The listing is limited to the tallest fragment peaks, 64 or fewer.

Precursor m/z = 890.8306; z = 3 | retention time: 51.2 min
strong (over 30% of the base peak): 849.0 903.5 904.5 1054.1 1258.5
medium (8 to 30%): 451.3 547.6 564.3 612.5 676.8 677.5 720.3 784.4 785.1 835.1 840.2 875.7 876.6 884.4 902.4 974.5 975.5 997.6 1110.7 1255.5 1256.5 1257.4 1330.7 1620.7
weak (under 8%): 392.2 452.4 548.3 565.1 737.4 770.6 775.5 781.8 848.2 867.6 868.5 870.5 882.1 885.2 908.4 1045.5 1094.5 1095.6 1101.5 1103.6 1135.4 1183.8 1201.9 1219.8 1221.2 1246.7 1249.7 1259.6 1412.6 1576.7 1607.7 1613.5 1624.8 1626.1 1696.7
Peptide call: (+304.21)-K(+304.21)NQDEESQEAPELLK(+304.21) (99%)
PTMs: a TMTpro tag on the N-terminus, a TMTpro tag on K1 and a TMTpro tag on K15
Mass error: +0.2 ppm
Share of listed intensity explained: 68%
Bonds covered: 11 of 14
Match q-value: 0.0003
Annotated peaks: 451.3 [y(1)], 547.6 [b(4)^2], 564.3 [y(2)], 612.5 [b(5)^2], 676.8 [b(6)^2], 677.5 [y(3)], 720.3 [b(7)^2], 737.4 [b(1)], 775.5 [b(8)-18^2], 784.4 [b(8)^2], 840.2 [b(9)-18^2], 849.0 [b(9)^2], 875.7 [b(10)-18^2], 884.4 [b(10)^2], 903.5 [y(5)], 904.5 [y(5) iso1], 974.5 [y(6)], 975.5 [y(6) iso1], 997.6 [b(12)^2], 1054.1 [b(13)^2], 1094.5 [b(4)], 1095.6 [b(4) iso1], 1101.5 [b(14)-18^2], 1103.6 [y(7)], 1110.7 [b(14)^2], 1576.7 [y(11)]

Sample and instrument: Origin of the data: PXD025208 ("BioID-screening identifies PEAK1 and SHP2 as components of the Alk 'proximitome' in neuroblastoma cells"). Species of origin: Homo sapiens. Recorded for this sample: strain: neuroblastoma cell line expressing inducible ALK-BirA*; material: cells; extract: streptavidin pull-down of biotinylated proteins. The sample was digested using trypsin. Instrument and fragmentation method: Orbitrap Fusion Lumos, CID. Fragment tolerance: 0.5 m/z.